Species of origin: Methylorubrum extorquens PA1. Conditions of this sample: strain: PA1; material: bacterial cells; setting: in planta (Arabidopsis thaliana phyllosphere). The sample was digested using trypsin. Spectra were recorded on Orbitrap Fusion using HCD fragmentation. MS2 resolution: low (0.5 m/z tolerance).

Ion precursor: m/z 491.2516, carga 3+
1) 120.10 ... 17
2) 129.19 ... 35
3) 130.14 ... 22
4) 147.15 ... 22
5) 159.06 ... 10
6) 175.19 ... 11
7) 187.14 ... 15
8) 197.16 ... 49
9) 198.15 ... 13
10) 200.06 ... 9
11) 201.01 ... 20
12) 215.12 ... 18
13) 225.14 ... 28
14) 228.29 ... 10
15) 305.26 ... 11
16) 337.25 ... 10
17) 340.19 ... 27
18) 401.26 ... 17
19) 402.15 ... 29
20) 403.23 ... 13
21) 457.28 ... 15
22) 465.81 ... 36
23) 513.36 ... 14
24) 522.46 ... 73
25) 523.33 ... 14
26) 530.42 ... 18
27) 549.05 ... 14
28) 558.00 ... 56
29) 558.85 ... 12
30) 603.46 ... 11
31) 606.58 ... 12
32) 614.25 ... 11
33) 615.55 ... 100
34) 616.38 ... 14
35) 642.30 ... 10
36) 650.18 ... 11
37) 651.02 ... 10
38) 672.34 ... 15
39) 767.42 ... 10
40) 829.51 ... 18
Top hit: ELDALREDGAPGTK, 0.99
Molecular formula: C61H102N18O24; Monoisotopic mass: 1470.7314 Da; Precursor error: +1.0 ppm; Intensity explained: 58%; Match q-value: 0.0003; Source protein: Adenylosuccinate synthetase (purA, B7L289); Precursor neutral mass: 1470.733 Da; Order taken from the database: R6-D8, G9-A10, G12-T13
Marked peaks:
1) 120.10 ... 17 none
2) 129.19 ... 35 y1-H2O
3) 130.14 ... 22 none
4) 147.15 ... 22 y1
5) 159.06 ... 10 none
6) 175.19 ... 11 none
7) 187.14 ... 15 none
8) 197.16 ... 49 none
9) 198.15 ... 13 none
10) 200.06 ... 9 none
11) 201.01 ... 20 none
12) 215.12 ... 18 a2 or b4++
13) 225.14 ... 28 b2-H2O
14) 228.29 ... 10 none
15) 305.26 ... 11 y3
16) 337.25 ... 10 none
17) 340.19 ... 27 b3-H2O
18) 401.26 ... 17 a4
19) 402.15 ... 29 y4
20) 403.23 ... 13 none
21) 457.28 ... 15 none
22) 465.81 ... 36 y9++
23) 513.36 ... 14 y6-NH3 or y10-H2O++
24) 522.46 ... 73 y10++
25) 523.33 ... 14 none
26) 530.42 ... 18 y6
27) 549.05 ... 14 none
28) 558.00 ... 56 y11++
29) 558.85 ... 12 none
30) 603.46 ... 11 none
31) 606.58 ... 12 none
32) 614.25 ... 11 none
33) 615.55 ... 100 y12++
34) 616.38 ... 14 none
35) 642.30 ... 10 none
36) 650.18 ... 11 none
37) 651.02 ... 10 none
38) 672.34 ... 15 y13++
39) 767.42 ... 10 none
40) 829.51 ... 18 none